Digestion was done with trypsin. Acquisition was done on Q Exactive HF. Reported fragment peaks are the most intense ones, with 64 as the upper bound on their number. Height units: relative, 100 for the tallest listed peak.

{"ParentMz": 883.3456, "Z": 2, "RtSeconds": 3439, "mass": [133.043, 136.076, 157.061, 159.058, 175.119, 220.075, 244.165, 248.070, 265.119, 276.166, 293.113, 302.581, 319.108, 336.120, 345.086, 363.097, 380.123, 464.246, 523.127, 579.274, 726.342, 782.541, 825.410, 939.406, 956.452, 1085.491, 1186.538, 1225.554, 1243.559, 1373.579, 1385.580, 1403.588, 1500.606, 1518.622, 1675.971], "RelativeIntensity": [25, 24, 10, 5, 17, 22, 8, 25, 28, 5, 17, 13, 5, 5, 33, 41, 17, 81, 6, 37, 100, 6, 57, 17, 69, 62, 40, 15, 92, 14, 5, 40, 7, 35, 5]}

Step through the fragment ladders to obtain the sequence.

The neutral mass of the precursor (m/z 883.3456, 2+) is 1764.677 Da.

y ladder as read from the C-terminus, with water plus a proton (19.018) as the base:
y1 175.119: +156.101 = R
y2 276.166: +101.047 = T
y4 464.246: +188.080 = a gap that fits G + M, or S + T (order open)
y5 579.274: +115.028 = D
y6 726.342: +147.068 = F
y7 825.410: +99.068 = V
y8 956.452: +131.042 = M
y9 1085.491: +129.039 = E
y10 1186.538: +101.047 = T
y11 1243.559: +57.021 = G
y12 1403.588: +160.029 = C(+57.02)
y13 1518.622: +115.034 = D
The last y ion falls 247.06 short of MH+, which corresponds to a gap that fits C(+57.02) + S (order open)

b series (read from the N-terminus; start 1.007, a proton):
b2 248.070: +247.063 = a gap that fits C(+57.02) + S (order open)
b3 363.097: +115.027 = D
b4 523.127: +160.030 = C(+57.02)

These steps get as far as [gap 247.063]DC[Carbamidomethyl]GTEMVFD[gap 188.080]TR, leaving the gaps open.

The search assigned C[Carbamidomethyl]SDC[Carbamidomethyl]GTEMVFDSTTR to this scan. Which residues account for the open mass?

Gap 247.063 -> C[Carbamidomethyl]S (247.063)
Gap 188.080 -> ST (188.080)
Calculated mass 1764.675 Da; observed 1764.677 Da.

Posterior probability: 99%
Peak assignments:
y6: 726.342
y11: 1243.559
y4: 464.246
y8: 956.452
y9: 1085.491
y7: 825.410
b3: 363.097
y10: 1186.538
y12: 1403.588
y5: 579.274
y13: 1518.622
b3-H2O: 345.086
b2: 248.070
a1: 133.043
a2: 220.075
y1: 175.119
y11-H2O: 1225.554
y13-H2O: 1500.606
b4: 523.127
internal C[Carbamidomethyl]GT: 319.108
y12-H2O: 1385.580
y2: 276.166